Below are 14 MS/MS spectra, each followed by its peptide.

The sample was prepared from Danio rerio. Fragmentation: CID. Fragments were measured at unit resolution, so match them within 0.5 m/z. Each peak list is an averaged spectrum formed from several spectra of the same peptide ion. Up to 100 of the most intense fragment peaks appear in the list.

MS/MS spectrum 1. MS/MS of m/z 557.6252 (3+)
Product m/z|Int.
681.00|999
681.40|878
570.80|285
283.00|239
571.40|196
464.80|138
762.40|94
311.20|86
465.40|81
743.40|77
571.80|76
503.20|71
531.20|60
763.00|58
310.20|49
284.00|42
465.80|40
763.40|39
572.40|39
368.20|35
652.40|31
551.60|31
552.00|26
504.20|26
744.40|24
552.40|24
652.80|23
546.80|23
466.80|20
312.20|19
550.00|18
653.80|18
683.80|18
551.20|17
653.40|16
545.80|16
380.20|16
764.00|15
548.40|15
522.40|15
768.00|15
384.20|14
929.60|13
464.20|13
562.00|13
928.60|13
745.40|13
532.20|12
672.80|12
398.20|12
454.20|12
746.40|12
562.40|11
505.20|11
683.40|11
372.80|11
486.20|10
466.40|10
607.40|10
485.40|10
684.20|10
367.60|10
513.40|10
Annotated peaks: 283.00 (a2) | 311.20 (b2) | 368.20 (b3) | 464.80 (b8^2+ or y8^2+) | 531.20 (b4) | 532.20 (b4 M+1) | 570.80 (y10^2+) | 652.40 (y11^2+) | 681.00 (y12^2+) | 762.40 (y13^2+)
Proposed sequence: FYGYPDGKPC[+57.0215]ILIK
Assignment confidence: 99%
Lower-ranked matches: -

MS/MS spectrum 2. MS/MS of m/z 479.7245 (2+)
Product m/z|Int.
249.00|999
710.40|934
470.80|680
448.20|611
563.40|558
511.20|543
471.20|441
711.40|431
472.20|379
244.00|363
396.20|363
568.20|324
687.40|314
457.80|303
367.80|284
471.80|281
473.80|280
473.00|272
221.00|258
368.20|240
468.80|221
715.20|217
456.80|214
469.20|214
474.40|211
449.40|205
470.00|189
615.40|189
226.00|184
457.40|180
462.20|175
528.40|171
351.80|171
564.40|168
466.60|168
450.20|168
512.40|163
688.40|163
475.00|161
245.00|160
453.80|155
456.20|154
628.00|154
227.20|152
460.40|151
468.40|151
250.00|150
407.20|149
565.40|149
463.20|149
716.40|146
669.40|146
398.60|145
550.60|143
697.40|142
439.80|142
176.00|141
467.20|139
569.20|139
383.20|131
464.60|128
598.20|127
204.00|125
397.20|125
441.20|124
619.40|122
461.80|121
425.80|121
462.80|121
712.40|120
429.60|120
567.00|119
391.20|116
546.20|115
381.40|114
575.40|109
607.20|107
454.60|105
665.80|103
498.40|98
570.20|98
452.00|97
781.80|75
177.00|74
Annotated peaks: 221.00 (a2) | 244.00 (y2) | 249.00 (b2) | 368.20 (a3) | 391.20 (y3) | 396.20 (b3) | 397.20 (b3 M+1) | 448.20 (y4) | 449.40 (y4 M+1) | 470.80 (precursor-H2O^2+) | 511.20 (b4) | 563.40 (y5) | 564.40 (y5 M+1) | 568.20 (b5) | 569.20 (b5 M+1) | 710.40 (y6) | 711.40 (y6 M+1) | 715.20 (b6)
Proposed sequence: Q[-17.0265]HFDGFPK
Assignment confidence: 98%
Lower-ranked matches: -

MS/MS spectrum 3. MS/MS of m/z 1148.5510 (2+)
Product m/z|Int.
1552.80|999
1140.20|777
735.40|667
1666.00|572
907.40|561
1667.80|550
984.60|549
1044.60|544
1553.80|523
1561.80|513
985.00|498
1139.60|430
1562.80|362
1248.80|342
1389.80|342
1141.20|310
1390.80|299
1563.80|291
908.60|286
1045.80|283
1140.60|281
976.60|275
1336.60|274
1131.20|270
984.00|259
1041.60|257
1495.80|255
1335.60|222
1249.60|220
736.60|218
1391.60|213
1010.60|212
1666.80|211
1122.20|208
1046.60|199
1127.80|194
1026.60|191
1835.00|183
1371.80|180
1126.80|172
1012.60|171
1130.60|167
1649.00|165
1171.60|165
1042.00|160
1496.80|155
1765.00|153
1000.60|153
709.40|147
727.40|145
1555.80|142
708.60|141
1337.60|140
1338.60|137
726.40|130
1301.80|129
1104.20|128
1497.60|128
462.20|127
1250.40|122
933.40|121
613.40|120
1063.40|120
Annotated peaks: 462.20 (y4) | 613.40 (b6-H2O) | 726.40 (b7-H2O) | 735.40 (y6) | 736.60 (y6 M+1) | 907.40 (y8) | 908.60 (y8 M+1) | 933.40 (y17^2+ or a9) | 984.00 (y18^2+) | 1026.60 (y9-H2O) | 1041.60 (y19^2+) | 1044.60 (y9) | 1139.60 (precursor-H2O^2+) | 1248.80 (y11) | 1335.60 (y12) | 1371.80 (b13-H2O) | 1389.80 (b13) | 1390.80 (b13 M+1) | 1495.80 (y13) | 1496.80 (y13 M+1) | 1552.80 (y14) | 1553.80 (y14 M+1) | 1561.80 (b15) | 1562.80 (b15 M+1) | 1666.00 (y15) | 1666.80 (y15 M+1) | 1765.00 (y16) | 1835.00 (b17)
Proposed sequence: LTDTTVLGC[+57.0215]SGFHGDC[+57.0215]LTLTK
Assignment confidence: 99%
Lower-ranked matches: -
Protein's organism: Danio rerio

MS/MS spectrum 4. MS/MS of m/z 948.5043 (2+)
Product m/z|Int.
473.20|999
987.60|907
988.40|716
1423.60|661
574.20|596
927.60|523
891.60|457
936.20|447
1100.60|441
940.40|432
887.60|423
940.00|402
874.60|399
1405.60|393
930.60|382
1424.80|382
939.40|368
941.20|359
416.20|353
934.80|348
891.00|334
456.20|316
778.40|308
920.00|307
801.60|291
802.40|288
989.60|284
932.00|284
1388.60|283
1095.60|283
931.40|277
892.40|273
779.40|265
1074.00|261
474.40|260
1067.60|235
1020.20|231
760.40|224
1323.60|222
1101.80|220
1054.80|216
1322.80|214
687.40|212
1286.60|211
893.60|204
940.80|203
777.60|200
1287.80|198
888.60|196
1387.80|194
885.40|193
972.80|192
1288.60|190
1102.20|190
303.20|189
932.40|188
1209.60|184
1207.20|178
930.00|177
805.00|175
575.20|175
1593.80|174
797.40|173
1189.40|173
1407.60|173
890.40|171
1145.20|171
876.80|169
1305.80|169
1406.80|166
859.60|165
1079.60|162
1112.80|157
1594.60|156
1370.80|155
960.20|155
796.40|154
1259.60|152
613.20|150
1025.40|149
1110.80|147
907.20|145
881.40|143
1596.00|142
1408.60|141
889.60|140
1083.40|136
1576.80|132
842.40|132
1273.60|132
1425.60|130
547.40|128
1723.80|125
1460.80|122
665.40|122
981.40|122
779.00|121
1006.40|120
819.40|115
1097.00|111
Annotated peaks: 303.20 (y2) | 416.20 (y3) | 473.20 (y4) | 474.40 (y4 M+1) | 574.20 (y5) | 575.20 (y5 M+1) | 687.40 (y6) | 778.40 (b6-H2O) | 796.40 (b6) | 801.60 (y7) | 881.40 (a7) | 930.60 (y8) | 931.40 (y8 M+1) | 939.40 (precursor-H2O^2+) | 940.40 (precursor-NH3^2+) | 987.60 (y9) | 988.40 (y9 M+1) | 1095.60 (b9) | 1100.60 (y10) | 1209.60 (b10) | 1286.60 (y11) | 1322.80 (b11) | 1387.80 (y12) | 1405.60 (b12-H2O) | 1423.60 (b12) | 1576.80 (b14-NH3) | 1593.80 (b14)
Proposed sequence: FTFITWIGENITGLQR
Assignment confidence: 99%
Lower-ranked matches: -

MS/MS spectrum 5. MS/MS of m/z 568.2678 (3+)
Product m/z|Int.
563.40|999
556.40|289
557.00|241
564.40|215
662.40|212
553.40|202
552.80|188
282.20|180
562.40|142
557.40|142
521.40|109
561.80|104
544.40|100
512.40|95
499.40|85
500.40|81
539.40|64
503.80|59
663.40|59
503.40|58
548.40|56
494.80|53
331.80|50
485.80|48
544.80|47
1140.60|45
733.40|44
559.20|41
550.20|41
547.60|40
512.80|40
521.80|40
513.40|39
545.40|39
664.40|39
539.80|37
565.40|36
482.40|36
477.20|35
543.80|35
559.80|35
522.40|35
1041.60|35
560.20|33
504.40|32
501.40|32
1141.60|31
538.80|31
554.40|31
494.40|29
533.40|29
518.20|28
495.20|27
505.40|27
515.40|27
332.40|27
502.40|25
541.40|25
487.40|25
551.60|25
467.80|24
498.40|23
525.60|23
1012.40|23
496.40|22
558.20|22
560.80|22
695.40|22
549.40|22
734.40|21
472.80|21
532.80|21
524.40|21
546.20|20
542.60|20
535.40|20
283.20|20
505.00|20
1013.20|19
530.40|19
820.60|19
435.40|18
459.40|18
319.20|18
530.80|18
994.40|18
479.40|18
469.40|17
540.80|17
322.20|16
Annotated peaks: 282.20 (y5^2+) | 512.40 (b10-H2O^2+) | 521.40 (b10^2+) | 563.40 (y5) | 662.40 (y6) | 663.40 (y6 M+1) | 695.40 (b6) | 733.40 (y7) | 734.40 (y7 M+1) | 1041.60 (b10) | 1140.60 (b11) | 1141.60 (b11 M+1)
Proposed sequence: KNFSSMSTSAVPM[+15.9949]GSR
Assignment confidence: 99%
Lower-ranked matches: -

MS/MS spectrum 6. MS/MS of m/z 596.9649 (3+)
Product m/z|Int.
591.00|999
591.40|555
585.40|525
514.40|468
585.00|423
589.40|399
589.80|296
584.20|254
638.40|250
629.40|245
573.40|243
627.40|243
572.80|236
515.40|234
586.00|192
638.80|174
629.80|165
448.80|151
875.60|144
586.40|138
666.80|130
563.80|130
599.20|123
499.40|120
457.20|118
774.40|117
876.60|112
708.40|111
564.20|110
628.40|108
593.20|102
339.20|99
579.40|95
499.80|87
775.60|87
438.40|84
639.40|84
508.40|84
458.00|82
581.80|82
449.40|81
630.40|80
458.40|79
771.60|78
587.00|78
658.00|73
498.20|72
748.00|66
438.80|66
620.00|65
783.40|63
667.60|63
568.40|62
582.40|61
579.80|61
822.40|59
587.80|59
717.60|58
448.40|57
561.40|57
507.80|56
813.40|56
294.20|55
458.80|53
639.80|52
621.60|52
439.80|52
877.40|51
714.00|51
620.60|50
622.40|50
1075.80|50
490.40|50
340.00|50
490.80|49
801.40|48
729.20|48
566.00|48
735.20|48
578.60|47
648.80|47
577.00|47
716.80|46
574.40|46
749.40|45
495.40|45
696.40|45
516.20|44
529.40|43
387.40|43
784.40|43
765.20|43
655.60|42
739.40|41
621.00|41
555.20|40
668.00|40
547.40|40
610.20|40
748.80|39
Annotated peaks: 294.20 (y2) | 339.20 (b3-H2O) | 438.40 (y7^2+) | 448.80 (b8-H2O^2+) | 457.20 (y3) | 499.40 (b9-H2O^2+) | 508.40 (b9^2+) | 514.40 (y4) | 572.80 (b10-H2O^2+) | 581.80 (b10^2+) | 585.40 (b5) | 591.00 (precursor-H2O^3+) | 627.40 (y5) | 628.40 (y5 M+1) | 629.40 (b11-H2O^2+) | 638.40 (b11^2+) | 666.80 (b12^2+) | 774.40 (y6) | 801.40 (b7) | 875.60 (y7) | 1075.80 (y9)
Proposed sequence: EVQNNESLTFLGYFK
Assignment confidence: 99%
Lower-ranked matches: -

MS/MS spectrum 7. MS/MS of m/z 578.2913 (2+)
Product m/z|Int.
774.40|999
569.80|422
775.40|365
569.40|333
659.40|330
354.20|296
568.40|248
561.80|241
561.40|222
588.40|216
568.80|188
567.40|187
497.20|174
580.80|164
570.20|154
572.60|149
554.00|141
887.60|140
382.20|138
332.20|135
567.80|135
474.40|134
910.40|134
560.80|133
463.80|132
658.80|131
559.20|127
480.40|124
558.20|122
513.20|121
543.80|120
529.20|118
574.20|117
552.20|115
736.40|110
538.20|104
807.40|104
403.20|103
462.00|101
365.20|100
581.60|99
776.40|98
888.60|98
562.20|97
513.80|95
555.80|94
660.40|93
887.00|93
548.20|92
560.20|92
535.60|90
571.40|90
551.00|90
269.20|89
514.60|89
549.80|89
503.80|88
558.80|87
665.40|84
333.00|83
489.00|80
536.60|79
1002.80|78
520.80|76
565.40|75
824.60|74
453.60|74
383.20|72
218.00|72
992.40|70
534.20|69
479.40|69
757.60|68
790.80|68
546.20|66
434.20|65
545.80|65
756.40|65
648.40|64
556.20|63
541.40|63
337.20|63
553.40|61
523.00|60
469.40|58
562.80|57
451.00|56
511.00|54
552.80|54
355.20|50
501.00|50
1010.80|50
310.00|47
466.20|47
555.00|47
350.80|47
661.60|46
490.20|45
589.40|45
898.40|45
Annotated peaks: 218.00 (y2) | 269.20 (b3) | 332.20 (y3) | 354.20 (a4) | 365.20 (b4-NH3) | 382.20 (b4) | 403.20 (y4) | 469.40 (a5) | 474.40 (y5) | 479.40 (b5-H2O) | 497.20 (b5) | 568.40 (b6) | 569.40 (precursor-H2O^2+) | 588.40 (y6) | 589.40 (y6 M+1) | 659.40 (y7) | 660.40 (y7 M+1) | 665.40 (b7-NH3) | 736.40 (b8-NH3) | 756.40 (y8-H2O) | 774.40 (y8) | 775.40 (y8 M+1) | 807.40 (b9-NH3) | 824.60 (b9) | 887.60 (y9) | 888.60 (y9 M+1) | 992.40 (b11-NH3)
Proposed sequence: GPNIDANAANAK
Assignment confidence: 99%
Lower-ranked matches: -

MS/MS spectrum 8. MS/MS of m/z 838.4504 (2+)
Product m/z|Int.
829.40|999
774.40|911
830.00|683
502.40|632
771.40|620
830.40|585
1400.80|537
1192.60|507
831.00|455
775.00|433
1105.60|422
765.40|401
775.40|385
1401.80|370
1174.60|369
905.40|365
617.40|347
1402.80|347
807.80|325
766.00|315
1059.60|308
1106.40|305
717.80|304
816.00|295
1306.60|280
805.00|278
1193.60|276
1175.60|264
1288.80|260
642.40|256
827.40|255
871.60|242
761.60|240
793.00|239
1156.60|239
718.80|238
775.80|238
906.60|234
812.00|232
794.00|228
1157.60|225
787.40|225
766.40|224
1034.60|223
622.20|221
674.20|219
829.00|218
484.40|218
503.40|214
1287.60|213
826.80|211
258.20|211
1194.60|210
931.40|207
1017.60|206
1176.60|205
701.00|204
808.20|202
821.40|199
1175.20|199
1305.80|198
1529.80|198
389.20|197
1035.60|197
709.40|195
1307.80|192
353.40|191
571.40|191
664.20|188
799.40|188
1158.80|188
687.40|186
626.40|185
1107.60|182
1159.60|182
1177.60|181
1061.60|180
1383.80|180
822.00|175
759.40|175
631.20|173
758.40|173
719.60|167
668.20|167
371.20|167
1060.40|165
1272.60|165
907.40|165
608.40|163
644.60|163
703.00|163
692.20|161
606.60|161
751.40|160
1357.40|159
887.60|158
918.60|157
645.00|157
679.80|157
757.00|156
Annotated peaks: 258.20 (y2-H2O) | 371.20 (b3) | 389.20 (y3) | 484.40 (b4) | 502.40 (y4) | 503.40 (y4 M+1) | 571.40 (b5) | 617.40 (y5) | 642.40 (b6) | 717.80 (y12^2+) | 765.40 (b13^2+ or y13-H2O^2+) | 771.40 (b7) | 774.40 (y13^2+) | 829.40 (precursor-H2O^2+) | 905.40 (y7) | 906.60 (y7 M+1) | 931.40 (b8) | 1034.60 (y8) | 1059.60 (b9) | 1060.40 (b9 M+1) | 1105.60 (y9) | 1106.40 (y9 M+1) | 1156.60 (b10-H2O) | 1174.60 (b10) | 1192.60 (y10) | 1193.60 (y10 M+1) | 1305.80 (y11) | 1383.80 (b12-NH3) | 1400.80 (b12) | 1401.80 (b12 M+1) | 1529.80 (b13)
Proposed sequence: KLELSAEC[+57.0215]KDLIEK
Assignment confidence: 99%
Lower-ranked matches: -

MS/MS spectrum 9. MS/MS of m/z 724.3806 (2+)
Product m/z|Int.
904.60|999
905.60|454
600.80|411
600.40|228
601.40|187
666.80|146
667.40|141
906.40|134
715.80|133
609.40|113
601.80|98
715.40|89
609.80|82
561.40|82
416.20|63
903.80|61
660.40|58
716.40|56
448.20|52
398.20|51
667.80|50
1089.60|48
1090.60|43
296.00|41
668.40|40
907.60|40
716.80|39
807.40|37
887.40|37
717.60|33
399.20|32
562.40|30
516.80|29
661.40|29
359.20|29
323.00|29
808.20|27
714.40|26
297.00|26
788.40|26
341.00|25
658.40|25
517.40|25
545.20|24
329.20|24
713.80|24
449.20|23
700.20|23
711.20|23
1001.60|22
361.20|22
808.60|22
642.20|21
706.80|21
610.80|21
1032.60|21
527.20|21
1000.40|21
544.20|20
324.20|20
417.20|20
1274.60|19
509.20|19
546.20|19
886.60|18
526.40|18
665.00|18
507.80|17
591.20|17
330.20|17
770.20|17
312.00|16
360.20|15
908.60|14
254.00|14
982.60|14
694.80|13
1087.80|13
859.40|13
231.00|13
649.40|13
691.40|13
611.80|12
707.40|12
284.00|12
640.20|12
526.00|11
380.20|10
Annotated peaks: 359.20 (b3) | 361.20 (y3) | 398.20 (b4-H2O) | 416.20 (b4) | 417.20 (b4 M+1) | 448.20 (y4) | 516.80 (y9^2+) | 527.20 (b5-NH3) | 561.40 (y5) | 562.40 (y5 M+1) | 600.40 (y11-H2O^2+) | 609.40 (y11^2+) | 660.40 (y6) | 661.40 (y6 M+1) | 666.80 (y12^2+) | 715.40 (precursor-H2O^2+) | 788.40 (b7) | 807.40 (y7) | 887.40 (b8) | 904.60 (y8) | 905.60 (y8 M+1) | 1000.40 (b9) | 1032.60 (y9) | 1089.60 (y10)
Proposed sequence: DDQGKPFVLSSVR
Assignment confidence: 99%
Lower-ranked matches: -
Protein's organism: Danio rerio

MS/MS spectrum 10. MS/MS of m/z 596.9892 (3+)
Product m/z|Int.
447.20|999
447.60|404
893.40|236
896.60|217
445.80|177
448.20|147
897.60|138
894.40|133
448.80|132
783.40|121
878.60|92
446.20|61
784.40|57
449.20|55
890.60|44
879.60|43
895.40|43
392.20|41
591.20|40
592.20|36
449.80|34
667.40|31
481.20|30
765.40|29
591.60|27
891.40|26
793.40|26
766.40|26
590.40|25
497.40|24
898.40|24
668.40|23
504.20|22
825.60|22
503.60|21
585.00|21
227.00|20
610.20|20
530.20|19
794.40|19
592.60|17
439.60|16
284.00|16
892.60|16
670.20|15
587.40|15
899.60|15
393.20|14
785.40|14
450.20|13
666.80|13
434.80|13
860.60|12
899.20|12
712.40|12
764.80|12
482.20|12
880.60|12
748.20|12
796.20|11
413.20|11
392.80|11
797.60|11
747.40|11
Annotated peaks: 447.20 (y3) | 497.40 (b10^2+) | 590.40 (b12^2+) | 610.20 (y4) | 667.40 (y5) | 783.40 (b8) | 784.40 (b8 M+1) | 878.60 (b9-H2O) | 879.60 (b9-H2O M+1) | 893.40 (y7) | 894.40 (y7 M+1) | 896.60 (b9) | 897.60 (b9 M+1)
Proposed sequence: LPSVTTIAIPEGYNWK
Assignment confidence: 90%
Lower-ranked matches: -

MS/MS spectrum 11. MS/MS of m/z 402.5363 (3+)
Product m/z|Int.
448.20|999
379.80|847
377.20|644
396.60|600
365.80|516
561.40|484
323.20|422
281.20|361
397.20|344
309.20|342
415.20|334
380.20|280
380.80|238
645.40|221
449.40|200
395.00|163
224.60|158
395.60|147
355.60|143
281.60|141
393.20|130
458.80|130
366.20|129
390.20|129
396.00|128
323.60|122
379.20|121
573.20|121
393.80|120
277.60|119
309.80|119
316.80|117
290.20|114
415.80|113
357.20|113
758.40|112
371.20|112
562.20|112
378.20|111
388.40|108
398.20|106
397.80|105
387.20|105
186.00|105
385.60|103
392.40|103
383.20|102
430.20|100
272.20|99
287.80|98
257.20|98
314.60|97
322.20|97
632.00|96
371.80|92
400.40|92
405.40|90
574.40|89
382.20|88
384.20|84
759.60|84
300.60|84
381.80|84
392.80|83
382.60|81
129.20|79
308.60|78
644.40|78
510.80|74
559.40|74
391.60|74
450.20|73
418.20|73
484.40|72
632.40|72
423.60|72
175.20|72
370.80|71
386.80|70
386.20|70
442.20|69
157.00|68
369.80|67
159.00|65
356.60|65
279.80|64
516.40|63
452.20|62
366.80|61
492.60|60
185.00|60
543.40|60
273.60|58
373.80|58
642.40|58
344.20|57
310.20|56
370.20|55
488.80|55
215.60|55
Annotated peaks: 175.20 (y1) | 272.20 (y2-H2O or y5-H2O^2+) | 281.20 (y5^2+) | 287.80 (b5^2+) | 290.20 (y2) | 316.80 (y6^2+) | 323.20 (b6^2+) | 366.20 (y7^2+) | 377.20 (y3) | 378.20 (y3 M+1) | 379.80 (b7^2+) | 396.60 (precursor-H2O^3+) | 415.20 (b8^2+) | 448.20 (y4) | 449.40 (y4 M+1) | 458.80 (b9^2+) | 510.80 (y9^2+) | 516.40 (b10^2+) | 561.40 (y5) | 632.40 (y6) | 645.40 (b6) | 758.40 (b7)
Proposed sequence: GKEC[+57.0215]VAIASDR
Assignment confidence: 99%
Lower-ranked matches: -

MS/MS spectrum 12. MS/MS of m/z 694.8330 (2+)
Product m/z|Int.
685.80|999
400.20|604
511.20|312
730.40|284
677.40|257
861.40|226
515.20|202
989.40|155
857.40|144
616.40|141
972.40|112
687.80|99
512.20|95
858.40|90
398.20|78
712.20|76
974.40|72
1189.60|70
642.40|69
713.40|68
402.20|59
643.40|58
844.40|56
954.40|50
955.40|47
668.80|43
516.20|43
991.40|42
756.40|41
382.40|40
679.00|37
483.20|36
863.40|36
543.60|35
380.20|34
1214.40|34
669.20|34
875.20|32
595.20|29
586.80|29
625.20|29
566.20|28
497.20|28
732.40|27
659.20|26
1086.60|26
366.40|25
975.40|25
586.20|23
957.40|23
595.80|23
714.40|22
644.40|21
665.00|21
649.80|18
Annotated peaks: 398.20 (b4-NH3) | 400.20 (y3) | 497.20 (y4-H2O) | 511.20 (b5-NH3) | 512.20 (b5-NH3 M+1) | 515.20 (y4) | 516.20 (y4 M+1) | 616.40 (y5) | 659.20 (b6) | 685.80 (precursor-H2O^2+) | 730.40 (y6) | 756.40 (b7-NH3) | 844.40 (y7-NH3) | 857.40 (b8-NH3) | 858.40 (b8-NH3 M+1) | 861.40 (y7) | 957.40 (y8-NH3) | 972.40 (b9-NH3) | 974.40 (y8) | 975.40 (y8 M+1) | 989.40 (b9) | 1086.60 (b10) | 1189.60 (y10) | 1214.40 (b11)
Proposed sequence: QASQLMNTDPQR
Assignment confidence: 99%
Lower-ranked matches: -

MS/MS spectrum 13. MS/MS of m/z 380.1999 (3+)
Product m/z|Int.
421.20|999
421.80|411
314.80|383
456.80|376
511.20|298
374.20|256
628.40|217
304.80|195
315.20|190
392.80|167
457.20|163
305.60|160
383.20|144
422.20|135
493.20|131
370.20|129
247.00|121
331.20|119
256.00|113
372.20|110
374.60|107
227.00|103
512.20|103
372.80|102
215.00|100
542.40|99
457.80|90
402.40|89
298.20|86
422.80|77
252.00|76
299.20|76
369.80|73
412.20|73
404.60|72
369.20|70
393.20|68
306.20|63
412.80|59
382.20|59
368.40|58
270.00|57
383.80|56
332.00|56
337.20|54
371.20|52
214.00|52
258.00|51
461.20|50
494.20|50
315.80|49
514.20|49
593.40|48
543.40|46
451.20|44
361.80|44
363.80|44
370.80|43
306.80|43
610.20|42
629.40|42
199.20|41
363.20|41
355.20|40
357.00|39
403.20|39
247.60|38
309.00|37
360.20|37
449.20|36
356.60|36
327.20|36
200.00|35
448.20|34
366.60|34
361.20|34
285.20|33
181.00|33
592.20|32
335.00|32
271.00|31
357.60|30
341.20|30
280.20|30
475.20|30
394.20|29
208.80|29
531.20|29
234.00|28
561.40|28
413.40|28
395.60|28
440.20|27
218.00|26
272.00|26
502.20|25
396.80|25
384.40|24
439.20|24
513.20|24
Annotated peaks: 227.00 (b2) | 256.00 (b5^2+) | 298.20 (b3) | 304.80 (b6^2+) | 314.80 (y6^2+) | 331.20 (y3) | 355.20 (b4) | 374.20 (precursor-H2O^3+) | 392.80 (y7^2+) | 402.40 (y4) | 421.20 (y8^2+) | 456.80 (y9^2+) | 493.20 (b5-H2O) | 494.20 (b5-H2O M+1) | 511.20 (b5) | 512.20 (b5 M+1) | 628.40 (y6) | 629.40 (y6 M+1)
Proposed sequence: E[-18.0106]DAGRPEALAK
Assignment confidence: 99%
Lower-ranked matches: -

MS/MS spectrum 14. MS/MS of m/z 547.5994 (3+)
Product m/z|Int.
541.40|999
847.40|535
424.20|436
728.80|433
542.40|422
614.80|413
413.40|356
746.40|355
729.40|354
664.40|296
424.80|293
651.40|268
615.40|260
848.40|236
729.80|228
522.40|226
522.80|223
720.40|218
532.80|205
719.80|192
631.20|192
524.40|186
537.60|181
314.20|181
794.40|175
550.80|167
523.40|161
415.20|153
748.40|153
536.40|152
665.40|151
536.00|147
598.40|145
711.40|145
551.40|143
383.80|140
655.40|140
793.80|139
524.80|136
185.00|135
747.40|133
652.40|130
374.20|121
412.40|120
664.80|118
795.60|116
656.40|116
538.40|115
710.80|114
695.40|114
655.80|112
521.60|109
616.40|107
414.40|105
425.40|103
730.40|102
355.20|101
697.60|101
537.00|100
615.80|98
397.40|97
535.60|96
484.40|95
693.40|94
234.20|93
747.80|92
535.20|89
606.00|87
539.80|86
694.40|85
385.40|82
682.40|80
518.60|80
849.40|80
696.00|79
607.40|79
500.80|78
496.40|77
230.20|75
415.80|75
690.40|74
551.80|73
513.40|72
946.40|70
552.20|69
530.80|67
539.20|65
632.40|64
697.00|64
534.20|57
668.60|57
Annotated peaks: 234.20 (y2) | 314.20 (b3) | 397.40 (y3) | 413.40 (b4) | 414.40 (b4 M+1) | 424.20 (y7^2+) | 484.40 (y4) | 522.40 (y9^2+) | 541.40 (b5) | 542.40 (b5 M+1) | 550.80 (y10^2+) | 598.40 (b6) | 614.80 (y11^2+) | 631.20 (y5) | 664.40 (y12^2+) | 695.40 (b7) | 728.80 (y13^2+) | 746.40 (y6) | 747.40 (y6 M+1) | 747.80 (b14^2+) | 794.40 (b8) | 795.60 (b8 M+1) | 847.40 (y7) | 848.40 (y7 M+1) | 946.40 (y8)
Proposed sequence: ALEVQGPVTDM[+15.9949]SYSK
Assignment confidence: 99%
Lower-ranked matches: -